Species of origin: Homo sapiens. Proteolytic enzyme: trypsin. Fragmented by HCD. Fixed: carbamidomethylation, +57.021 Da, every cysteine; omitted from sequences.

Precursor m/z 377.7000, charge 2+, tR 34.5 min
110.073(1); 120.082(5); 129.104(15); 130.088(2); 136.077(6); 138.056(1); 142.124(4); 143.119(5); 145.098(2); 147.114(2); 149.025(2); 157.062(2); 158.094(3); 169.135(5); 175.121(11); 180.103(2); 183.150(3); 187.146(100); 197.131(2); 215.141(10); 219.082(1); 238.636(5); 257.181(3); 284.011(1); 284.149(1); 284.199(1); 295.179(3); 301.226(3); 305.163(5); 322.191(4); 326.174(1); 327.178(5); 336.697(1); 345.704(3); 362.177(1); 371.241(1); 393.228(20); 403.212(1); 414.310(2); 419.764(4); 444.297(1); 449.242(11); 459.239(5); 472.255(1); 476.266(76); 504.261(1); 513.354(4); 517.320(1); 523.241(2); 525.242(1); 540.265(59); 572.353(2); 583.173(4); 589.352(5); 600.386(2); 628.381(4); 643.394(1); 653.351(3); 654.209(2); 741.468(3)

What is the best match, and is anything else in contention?
1) TIM[Oxidation]AFR [highly likely, 90%]

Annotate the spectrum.
187.15: a2
476.27: y4-CH4SO
540.27: y4
393.23: y3
175.12: y1
215.14: b2
120.08: immonium F
305.16: y2-NH3
327.18: y5^2
589.35: y5-CH4SO
322.19: y2
653.35: y5
295.18: y5-CH4SO^2
345.70: p-CH4SO^2
158.09: y1-NH3
197.13: b2-H2O
523.24: y4-NH3
362.18: b3
219.08: M[Oxidation]A internal

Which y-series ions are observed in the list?
y1, y2, y3, y4 and y5.

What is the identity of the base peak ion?
The ion a2 accounts for m/z 187.146: the first 2 residues (TI), charge 1+, minus CO.

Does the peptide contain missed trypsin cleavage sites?
No, none.

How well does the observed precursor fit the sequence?
Calc. m/z 377.6994, error +1.5 ppm.